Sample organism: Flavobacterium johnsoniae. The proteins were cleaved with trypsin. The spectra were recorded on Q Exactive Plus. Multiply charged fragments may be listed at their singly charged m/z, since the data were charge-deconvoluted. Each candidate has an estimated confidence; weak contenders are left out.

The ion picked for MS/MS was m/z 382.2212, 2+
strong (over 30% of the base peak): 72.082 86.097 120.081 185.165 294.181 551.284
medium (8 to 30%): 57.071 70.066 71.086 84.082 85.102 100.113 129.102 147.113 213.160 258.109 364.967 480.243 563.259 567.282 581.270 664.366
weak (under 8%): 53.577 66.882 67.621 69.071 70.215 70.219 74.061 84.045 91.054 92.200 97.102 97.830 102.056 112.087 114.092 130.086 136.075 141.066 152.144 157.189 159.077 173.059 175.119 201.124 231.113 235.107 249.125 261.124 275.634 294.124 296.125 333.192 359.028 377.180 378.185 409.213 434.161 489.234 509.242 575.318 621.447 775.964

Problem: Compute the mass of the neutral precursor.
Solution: 762.428 Da, calculated as (m/z − 1.00728) × 2.

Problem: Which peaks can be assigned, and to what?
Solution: 72.082 [imm(V)], 86.097 [imm(L/I)], 551.284 [y(5)], 185.165 [a(2)], 120.081 [imm(F)], 294.181 [y(2)], 147.113 [y(1)], 664.366 [y(6)], 84.082 [imm(K-NH3)], 213.160 [b(2)], 258.109 [int AAD], 129.102 [y(1)-H2O], 480.243 [y(4)], 409.213 [y(3)], 130.086 [y(1)-NH3]

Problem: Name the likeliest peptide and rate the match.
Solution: VLAADFK, 0.99

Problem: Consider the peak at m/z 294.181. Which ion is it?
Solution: Assignment for m/z 294.181: y(2), i.e. the last 2 residues (FK), charge 1+.

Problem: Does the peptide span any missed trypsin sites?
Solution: No site was missed.